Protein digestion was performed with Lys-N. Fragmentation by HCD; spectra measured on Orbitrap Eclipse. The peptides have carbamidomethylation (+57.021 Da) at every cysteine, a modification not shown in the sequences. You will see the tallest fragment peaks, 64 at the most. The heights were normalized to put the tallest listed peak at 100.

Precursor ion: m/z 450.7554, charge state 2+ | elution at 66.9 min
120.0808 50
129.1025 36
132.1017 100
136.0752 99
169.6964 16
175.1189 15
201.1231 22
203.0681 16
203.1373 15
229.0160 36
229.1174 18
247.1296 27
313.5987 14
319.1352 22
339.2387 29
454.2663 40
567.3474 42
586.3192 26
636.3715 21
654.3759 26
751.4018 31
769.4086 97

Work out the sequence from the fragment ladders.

Neutral mass 899.496 Da (precursor m/z 450.7554, 2+).

From a start of one proton (1.007), the b ions read from the N-terminal end:
b ion 339.2387: +338.2314 = residues left unassigned
b ion 454.2663: +115.0276 = D
b ion 567.3474: +113.0811 = L/I
b ion 654.3759: +87.0285 = S
b ion 769.4086: +115.0327 = D
Last b ion to MH+ minus water: 113.08 = L/I

What the steps support is {338.2314}DLSDL; they leave the rest open. Mass does not tell L from I, so L stands for either.

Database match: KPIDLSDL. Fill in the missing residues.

- KPI: calculated 338.232, observed 338.2314
The whole peptide comes to 899.496 Da, against 899.496 measured.

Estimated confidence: probable
Also possible: LPKVESDL - unlikely
Peak assignments under the best match: 132.10: y(1), 247.13: y(2), 339.24: b(3), 454.27: b(4), 567.35: b(5), 654.38: b(6), 769.41: b(7), 229.12: y(2)-18, 636.37: b(6)-18, 751.40: b(7)-18, 201.12: internal-LS, 203.07: internal-SD